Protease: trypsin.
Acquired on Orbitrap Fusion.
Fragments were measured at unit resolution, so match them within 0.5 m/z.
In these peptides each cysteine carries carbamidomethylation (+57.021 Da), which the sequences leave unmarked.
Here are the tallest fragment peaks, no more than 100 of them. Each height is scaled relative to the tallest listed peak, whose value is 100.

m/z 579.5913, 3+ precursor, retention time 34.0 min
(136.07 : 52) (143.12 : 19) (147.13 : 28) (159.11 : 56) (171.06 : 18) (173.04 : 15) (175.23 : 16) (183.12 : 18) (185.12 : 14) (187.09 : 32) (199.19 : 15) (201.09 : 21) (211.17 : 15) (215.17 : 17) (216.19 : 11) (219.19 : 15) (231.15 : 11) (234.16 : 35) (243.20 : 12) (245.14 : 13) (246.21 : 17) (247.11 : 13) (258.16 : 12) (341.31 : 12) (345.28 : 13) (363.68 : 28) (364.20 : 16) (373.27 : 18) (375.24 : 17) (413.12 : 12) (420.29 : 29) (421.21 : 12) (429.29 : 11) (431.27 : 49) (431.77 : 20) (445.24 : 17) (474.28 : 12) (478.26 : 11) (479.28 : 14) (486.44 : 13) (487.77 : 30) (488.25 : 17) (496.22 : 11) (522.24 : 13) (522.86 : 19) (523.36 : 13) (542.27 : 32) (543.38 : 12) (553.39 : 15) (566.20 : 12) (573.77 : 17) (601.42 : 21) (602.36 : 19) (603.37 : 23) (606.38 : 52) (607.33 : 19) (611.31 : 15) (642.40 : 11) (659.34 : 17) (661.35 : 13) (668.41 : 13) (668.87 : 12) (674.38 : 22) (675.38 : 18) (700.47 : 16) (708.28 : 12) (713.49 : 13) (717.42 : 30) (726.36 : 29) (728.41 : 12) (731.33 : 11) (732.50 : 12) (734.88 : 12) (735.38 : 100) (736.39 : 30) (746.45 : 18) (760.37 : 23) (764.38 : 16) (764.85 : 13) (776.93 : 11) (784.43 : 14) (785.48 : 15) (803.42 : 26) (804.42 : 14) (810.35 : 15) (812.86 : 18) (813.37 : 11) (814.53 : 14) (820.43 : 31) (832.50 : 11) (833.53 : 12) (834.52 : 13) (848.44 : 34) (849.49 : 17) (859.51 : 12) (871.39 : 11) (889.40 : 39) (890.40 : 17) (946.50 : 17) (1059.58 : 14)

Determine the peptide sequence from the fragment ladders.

Neutral mass 1735.752 Da (precursor m/z 579.5913, 3+).

y series | from C-terminus | start H2O + H+ (19.018):
y1 147.13: +128.11 = K/Q
y2 234.16: +87.03 = S
y3 420.29: +186.13 = W
y4 606.38: +186.09 = W
y5 735.38: +129.00 = E
y6 848.44: +113.06 = L/I
Gap from the last y ion to MH+: 888.32 = an unresolved gap

b ions, from the N-terminus, starting at a proton (1.007):
b2 231.15: +230.14 = maybe D + D, or E + T, or M + V; order not shown
b4 496.22: +265.07 = maybe H + K/Q; order not shown
b5 611.31: +115.09 = D
b6 726.36: +115.05 = D
b7 889.40: +163.04 = Y

That gives [230.14 Da][265.07 Da]DDYLEWWS(K/Q); these steps do not settle the rest. Leu and Ile weigh the same, so both are written L.

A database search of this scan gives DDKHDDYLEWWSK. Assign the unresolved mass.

DD accounts for the 230.14 gap (calc. 230.054).
KH accounts for the 265.07 gap (calc. 265.154).
Peptide mass: 1735.748 Da (calculated).

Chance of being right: 99%
Fragment annotation: {"imm Y": 136.07, "y(1)": 147.13, "imm W": 159.11, "b(2)": 231.15, "y(2)": 234.16, "b(6)^2+": 363.68, "y(3)": 420.29, "b(7)^2+": 445.24, "b(4)-H2O": 478.26, "b(4)-NH3": 479.28, "b(4)": 496.22, "y(4)": 606.38, "y(4) 13C": 607.33, "b(5)": 611.31, "b(10)^2+": 659.34, "y(5)-H2O": 717.42, "b(6)": 726.36, "y(5)": 735.38, "y(5) 13C": 736.39, "y(6)": 848.44, "y(6) 13C": 849.49, "b(7)-H2O": 871.39, "b(7)": 889.40, "b(7) 13C": 890.40}